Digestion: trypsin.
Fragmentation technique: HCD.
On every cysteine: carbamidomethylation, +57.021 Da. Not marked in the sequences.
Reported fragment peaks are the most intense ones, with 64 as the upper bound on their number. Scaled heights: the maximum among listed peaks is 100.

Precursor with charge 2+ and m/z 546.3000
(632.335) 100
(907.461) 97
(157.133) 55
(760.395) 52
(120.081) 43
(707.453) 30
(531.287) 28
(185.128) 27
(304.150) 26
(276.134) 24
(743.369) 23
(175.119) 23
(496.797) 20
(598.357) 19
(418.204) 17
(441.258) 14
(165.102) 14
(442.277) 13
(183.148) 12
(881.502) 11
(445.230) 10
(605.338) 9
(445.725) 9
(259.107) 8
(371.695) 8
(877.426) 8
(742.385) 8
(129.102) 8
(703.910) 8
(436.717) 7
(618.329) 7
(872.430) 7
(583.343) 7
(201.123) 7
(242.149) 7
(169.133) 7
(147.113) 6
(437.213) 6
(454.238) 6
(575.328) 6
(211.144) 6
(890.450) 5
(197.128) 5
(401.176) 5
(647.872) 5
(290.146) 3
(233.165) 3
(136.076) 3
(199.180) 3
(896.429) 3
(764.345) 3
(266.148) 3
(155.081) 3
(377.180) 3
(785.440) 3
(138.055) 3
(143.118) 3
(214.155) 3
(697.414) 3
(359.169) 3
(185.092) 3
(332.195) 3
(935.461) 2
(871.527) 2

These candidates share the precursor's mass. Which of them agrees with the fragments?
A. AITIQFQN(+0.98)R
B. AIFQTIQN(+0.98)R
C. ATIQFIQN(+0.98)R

B, i.e. AIFQTIQN(+0.98)R. b and y ions that find a matching peak: 6 for A, 11 for B and 5 for C.

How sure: 90%
Peak labels:
175.119,y1
290.146,y2
418.204,y3
531.287,y4
266.148,y4²⁺
632.335,y5
760.395,y6
907.461,y7
454.238,y7²⁺
185.128,b2
332.195,b3
401.176,y3-NH3
742.385,y6-H2O
743.369,y6-NH3
371.695,y6-H2O²⁺
445.230,y7-H2O²⁺
445.725,y7-NH3²⁺
157.133,a2
214.155,int. IQ-CO
242.149,int. IQ
276.134,int. FQ
359.169,int. FQT-H2O
377.180,int. FQT
120.081,Imm-F